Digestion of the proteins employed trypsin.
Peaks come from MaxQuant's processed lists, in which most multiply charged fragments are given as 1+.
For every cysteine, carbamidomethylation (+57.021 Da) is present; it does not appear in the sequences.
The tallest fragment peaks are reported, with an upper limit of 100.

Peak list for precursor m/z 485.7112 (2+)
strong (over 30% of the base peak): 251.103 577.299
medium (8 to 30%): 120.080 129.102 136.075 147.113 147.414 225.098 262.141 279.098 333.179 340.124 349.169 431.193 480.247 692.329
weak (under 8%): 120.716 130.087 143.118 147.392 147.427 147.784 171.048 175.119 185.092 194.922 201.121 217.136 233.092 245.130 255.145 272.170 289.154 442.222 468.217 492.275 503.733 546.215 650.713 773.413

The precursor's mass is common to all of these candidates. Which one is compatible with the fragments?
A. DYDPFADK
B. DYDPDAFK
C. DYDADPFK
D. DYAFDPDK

A
Looking at matched b and y ions, we get 8 for A, 6 for B, 5 for C and 4 for D.

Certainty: near certain
Fragment ions:
- immonium F, 120.08
- y1-H2O, 129.10
- y1-NH3, 130.09
- immonium Y, 136.08
- y1, 147.11
- int PF-CO, 217.14
- int PF, 245.13
- a2, 251.10
- y2, 262.14
- b2, 279.10
- y5++, 289.15
- y3, 333.18
- int DPFA, 431.19
- y4, 480.25
- y5, 577.30
- y6, 692.33